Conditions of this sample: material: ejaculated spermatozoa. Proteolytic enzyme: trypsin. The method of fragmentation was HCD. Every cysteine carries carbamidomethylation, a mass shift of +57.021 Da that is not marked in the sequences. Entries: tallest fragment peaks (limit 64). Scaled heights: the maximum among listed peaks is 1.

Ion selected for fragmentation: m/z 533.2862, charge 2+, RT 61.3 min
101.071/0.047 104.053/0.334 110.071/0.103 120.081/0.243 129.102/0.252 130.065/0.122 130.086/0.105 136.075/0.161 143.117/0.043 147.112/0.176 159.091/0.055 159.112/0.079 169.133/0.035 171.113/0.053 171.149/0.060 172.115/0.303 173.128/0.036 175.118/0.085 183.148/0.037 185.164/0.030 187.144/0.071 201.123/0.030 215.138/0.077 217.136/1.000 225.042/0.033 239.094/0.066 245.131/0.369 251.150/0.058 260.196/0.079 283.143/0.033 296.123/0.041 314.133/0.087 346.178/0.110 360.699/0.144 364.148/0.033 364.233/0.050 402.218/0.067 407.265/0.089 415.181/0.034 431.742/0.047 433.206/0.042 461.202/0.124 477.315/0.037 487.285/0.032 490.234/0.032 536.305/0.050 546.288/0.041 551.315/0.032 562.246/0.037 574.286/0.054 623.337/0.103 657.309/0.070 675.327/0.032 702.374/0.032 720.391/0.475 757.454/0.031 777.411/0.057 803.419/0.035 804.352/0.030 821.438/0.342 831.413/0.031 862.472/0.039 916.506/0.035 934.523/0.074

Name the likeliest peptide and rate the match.
#1 MLTPSEFLK 99%

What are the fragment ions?
104.053 -> imm(M) | 120.081 -> imm(F) | 129.102 -> y1-H2O | 130.086 -> y1-NH3 | 147.112 -> y1 | 187.144 -> int(LT-CO) | 215.138 -> int(LT) | 217.136 -> a2 | 245.131 -> b2 | 260.196 -> y2 | 296.123 -> int(PSE-H2O) | 314.133 -> int(PSE) | 346.178 -> b3 | 360.699 -> y6 2+ | 364.148 -> int(SEF) | 402.218 -> y7-H2O 2+ | 407.265 -> y3 | 415.181 -> int(TPSE) | 461.202 -> int(PSEF) | 536.305 -> y4 | 574.286 -> int(PSEFL) | 623.337 -> y5 | 702.374 -> y6-H2O | 720.391 -> y6 | 803.419 -> y7-H2O | 821.438 -> y7 | 916.506 -> y8-H2O | 934.523 -> y8

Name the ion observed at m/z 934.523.
Ion: y8. m/z: 934.523. Corresponds to the last 8 residues (LTPSEFLK), charge 1+.

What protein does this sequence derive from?
Hydrocephalus-inducing protein homolog (HYDIN, Q4G0P3), residues 45 to 53.

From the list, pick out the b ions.
b2 and b3.

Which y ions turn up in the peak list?
y1, y2, y3, y4, y5, y6, y7 and y8.